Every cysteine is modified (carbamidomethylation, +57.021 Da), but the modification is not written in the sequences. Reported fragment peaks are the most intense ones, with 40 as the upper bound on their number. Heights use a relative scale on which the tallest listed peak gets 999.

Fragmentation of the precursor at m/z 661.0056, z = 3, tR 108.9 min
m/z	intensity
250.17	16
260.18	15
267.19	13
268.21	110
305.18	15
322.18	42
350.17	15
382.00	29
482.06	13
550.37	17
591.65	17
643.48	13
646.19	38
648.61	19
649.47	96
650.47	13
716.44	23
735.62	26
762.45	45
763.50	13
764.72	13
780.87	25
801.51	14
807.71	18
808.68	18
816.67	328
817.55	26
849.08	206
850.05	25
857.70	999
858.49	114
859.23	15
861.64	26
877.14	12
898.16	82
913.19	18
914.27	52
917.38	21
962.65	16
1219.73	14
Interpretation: WYAEK[Label:13C(6)15N(2)]DFASLLHEDLK[Label:13C(6)15N(2)]
Posterior probability: 99%
Mods: a heavy SILAC label on K5 and a heavy SILAC label on K16
Theoretical neutral mass: 1979.9964 Da
Share of listed intensity explained: 72%
Backbone bonds with an ion: 10 of 15
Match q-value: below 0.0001
Taxon: Staphylococcus aureus
Measured neutral mass: 1979.995 Da
Order taken from the database: K5-A8, S9-L10, E13-D14
Fragment ions: 268.21 -> y_2, 322.18 -> a_2, 382.00 -> y_6(2+), 649.47 -> y_5, 650.47 -> y_5+i, 716.44 -> y_12(2+), 735.62 -> b_12(2+), 762.45 -> y_6, 763.50 -> y_6+i, 780.87 -> y_13(2+), 816.67 -> y_14(2+), 857.70 -> b_14(2+), 898.16 -> y_15(2+), 914.27 -> b_15(2+), 962.65 -> y_8

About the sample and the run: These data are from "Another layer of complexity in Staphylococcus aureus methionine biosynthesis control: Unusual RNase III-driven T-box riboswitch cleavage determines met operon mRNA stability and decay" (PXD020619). Sample source (organism): Staphylococcus aureus subsp. aureus str. Newman. Enzyme: trypsin. Frag. method: CID. The fragment scans are low resolution (about ±0.5 m/z).